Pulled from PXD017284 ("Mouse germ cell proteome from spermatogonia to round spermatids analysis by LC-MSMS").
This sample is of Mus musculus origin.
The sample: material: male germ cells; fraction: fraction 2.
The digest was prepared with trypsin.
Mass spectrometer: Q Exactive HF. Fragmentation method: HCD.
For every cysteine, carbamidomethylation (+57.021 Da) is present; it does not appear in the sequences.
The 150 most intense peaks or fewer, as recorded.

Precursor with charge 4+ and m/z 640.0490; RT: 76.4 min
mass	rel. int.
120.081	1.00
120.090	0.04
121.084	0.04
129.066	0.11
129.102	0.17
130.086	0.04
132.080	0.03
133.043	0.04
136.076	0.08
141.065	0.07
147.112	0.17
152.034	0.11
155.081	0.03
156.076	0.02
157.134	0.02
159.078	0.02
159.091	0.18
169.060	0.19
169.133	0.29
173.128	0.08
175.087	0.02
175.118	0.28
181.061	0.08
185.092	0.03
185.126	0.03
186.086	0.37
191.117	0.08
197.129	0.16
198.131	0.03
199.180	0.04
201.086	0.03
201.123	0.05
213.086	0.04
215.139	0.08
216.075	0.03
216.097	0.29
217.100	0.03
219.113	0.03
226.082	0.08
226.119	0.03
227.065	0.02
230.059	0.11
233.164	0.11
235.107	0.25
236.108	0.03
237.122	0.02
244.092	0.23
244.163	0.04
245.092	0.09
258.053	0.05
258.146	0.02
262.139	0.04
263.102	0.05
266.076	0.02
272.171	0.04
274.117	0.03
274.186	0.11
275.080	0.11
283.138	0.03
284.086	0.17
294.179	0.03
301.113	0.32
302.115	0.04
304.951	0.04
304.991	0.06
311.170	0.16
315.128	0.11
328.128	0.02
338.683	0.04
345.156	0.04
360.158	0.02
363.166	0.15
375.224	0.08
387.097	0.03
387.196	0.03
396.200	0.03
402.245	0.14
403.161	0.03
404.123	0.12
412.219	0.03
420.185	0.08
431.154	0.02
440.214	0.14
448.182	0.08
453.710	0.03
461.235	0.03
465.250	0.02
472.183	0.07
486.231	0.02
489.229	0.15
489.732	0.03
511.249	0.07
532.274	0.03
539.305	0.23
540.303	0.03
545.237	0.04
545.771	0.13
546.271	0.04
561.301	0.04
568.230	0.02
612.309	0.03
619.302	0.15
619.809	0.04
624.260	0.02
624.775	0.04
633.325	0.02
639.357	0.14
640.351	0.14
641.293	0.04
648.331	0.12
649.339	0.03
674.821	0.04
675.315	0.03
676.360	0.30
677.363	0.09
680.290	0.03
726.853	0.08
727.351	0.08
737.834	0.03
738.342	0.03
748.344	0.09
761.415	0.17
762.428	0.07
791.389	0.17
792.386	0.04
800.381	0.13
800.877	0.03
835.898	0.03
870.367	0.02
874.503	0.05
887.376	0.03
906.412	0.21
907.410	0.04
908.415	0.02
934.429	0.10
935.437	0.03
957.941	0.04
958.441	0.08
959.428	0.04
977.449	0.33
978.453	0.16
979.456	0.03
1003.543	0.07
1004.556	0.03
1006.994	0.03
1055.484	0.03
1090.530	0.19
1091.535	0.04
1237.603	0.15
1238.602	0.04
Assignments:
175.12  y1
274.19  y2
402.25  y3
539.31  y4
676.36  y5
338.68  y5²⁺
791.39  y6
396.20  y6²⁺
906.41  y7
453.71  y7²⁺
977.45  y8
489.23  y8²⁺
1090.53  y9
545.77  y9²⁺
1237.60  y10
619.30  y10²⁺
726.85  y12²⁺
800.38  y13²⁺
835.90  y14²⁺
186.09  b2
301.11  b3
448.18  b4
545.24  b5
887.38  b8
387.20  y6-H2O²⁺
959.43  y8-H2O
674.82  y11-NH3²⁺
169.06  b2-NH3
284.09  b3-NH3
431.15  b4-NH3
870.37  b8-NH3
420.19  a4
157.13  internal LA-CO
169.13  internal PV-CO
185.13  internal LA
191.12  internal AF-CO
197.13  internal PV
201.09  internal EA
216.10  internal SQ
219.11  internal AF
235.11  internal FS
244.09  internal QD
263.10  internal DF
311.17  internal PVN
315.13  internal NEA
345.16  internal FSQ-H2O
363.17  internal FSQ
440.21  internal PVNE
511.25  internal PVNEA
120.08  immonium F
121.08  immonium F isotope
198.13  internal PV isotope
217.10  internal SQ isotope
236.11  internal FS isotope
302.12  b3 isotope
489.73  y8²⁺ isotope
540.30  y4 isotope
546.27  y9²⁺ isotope
619.81  y10²⁺ isotope
677.36  y5 isotope
727.35  y12²⁺ isotope
792.39  y6 isotope
800.88  y13²⁺ isotope
907.41  y7 isotope
908.42  y7 2nd isotope
978.45  y8 isotope
979.46  y8 2nd isotope
1091.54  y9 isotope
1238.60  y10 isotope
Match: GQDFPVNEAFSQFLADDHHQVR (very high, 99%)
Mods: none | Chemical formula: C113H161N33O36 | Error: -4.4 ppm | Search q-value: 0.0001